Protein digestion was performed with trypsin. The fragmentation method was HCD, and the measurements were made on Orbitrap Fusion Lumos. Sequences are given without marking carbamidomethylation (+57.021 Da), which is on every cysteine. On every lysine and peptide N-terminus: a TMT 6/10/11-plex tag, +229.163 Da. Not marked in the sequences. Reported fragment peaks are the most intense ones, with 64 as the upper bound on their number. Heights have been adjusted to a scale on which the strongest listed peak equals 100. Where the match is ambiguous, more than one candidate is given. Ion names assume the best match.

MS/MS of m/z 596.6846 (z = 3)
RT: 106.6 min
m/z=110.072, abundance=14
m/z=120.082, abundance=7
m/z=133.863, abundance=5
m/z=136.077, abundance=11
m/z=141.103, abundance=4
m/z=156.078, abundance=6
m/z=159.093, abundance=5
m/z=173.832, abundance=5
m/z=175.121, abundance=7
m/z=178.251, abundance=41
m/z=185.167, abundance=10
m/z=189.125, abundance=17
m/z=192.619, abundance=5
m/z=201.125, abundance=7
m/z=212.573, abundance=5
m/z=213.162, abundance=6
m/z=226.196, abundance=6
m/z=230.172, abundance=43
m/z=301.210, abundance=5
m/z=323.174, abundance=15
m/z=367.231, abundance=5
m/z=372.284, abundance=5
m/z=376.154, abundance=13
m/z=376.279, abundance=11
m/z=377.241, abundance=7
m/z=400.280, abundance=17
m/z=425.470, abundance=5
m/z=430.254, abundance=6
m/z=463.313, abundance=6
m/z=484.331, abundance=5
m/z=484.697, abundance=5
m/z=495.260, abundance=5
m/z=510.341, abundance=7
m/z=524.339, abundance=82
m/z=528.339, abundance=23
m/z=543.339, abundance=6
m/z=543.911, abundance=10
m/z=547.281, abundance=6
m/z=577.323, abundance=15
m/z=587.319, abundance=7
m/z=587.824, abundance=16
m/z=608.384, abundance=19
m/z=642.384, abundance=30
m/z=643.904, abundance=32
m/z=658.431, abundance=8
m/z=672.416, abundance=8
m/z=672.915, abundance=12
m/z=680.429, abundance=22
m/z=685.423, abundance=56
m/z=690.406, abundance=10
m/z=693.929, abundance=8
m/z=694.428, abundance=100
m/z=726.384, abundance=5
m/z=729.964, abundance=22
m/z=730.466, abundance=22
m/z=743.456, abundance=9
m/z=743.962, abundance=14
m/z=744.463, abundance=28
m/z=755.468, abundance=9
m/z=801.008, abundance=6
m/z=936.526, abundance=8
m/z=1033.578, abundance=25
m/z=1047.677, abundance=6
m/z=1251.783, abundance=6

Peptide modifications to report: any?
No modification to report.

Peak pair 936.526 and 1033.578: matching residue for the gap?
Gap: 97.052 | Match: proline (P) | Residue mass: 97.053

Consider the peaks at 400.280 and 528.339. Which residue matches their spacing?
Peak-to-peak difference 128.059; matches glutamine (Q), residue mass 128.059.

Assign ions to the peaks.
175.12 = y1 | 658.43 = y6 | 936.53 = y8 | 1033.58 = y9 | 301.21 = b1 | 400.28 = b2 | 528.34 = b3 | 642.38 = b4 | 755.47 = b5 | 372.28 = a2 | 136.08 = immonium Y | 230.17 = intact tag

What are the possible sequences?
AVQNIPYDIILSGR, probability 0.99